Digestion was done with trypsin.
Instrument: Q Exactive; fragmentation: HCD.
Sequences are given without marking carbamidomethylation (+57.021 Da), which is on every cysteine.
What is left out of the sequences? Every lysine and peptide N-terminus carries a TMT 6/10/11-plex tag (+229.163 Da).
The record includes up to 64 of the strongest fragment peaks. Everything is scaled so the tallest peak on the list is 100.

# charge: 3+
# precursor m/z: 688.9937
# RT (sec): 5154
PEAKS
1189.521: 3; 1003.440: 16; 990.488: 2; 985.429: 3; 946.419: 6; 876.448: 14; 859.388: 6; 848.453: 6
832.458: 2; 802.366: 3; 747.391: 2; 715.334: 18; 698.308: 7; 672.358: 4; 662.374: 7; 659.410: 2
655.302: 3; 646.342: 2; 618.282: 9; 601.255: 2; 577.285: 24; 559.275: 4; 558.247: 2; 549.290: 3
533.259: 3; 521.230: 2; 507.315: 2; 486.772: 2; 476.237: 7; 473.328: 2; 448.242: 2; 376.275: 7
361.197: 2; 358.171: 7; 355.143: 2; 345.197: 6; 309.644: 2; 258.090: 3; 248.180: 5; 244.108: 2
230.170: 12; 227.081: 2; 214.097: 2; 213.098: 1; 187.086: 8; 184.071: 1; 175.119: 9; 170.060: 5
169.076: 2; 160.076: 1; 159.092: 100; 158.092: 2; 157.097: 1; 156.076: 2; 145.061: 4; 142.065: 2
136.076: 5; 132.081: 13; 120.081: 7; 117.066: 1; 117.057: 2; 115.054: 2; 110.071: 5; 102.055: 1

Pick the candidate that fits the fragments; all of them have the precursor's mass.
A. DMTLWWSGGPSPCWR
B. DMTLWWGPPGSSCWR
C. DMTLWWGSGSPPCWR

Answer: C

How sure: 0.99
Ion assignments: 117.07 -> internal GS-CO; 145.06 -> internal GS; 158.09 -> y1-NH3; 159.09 -> immonium W; 175.12 -> y1; 230.17 -> cleaved tag; 244.11 -> internal WG; 258.09 -> internal PC; 309.64 -> y4 2+; 345.20 -> b1; 355.14 -> internal PPC; 358.17 -> y5 2+; 361.20 -> y2; 448.24 -> a2; 476.24 -> b2; 521.23 -> y3; 549.29 -> a3; 559.28 -> b3-H2O; 577.29 -> b3; 601.26 -> y4-NH3; 618.28 -> y4; 672.36 -> b4-H2O; 698.31 -> y5-NH3; 715.33 -> y5; 802.37 -> y6; 848.45 -> a5; 859.39 -> y7; 876.45 -> b5; 946.42 -> y8; 985.43 -> y9-H2O; 1003.44 -> y9; 1189.52 -> y10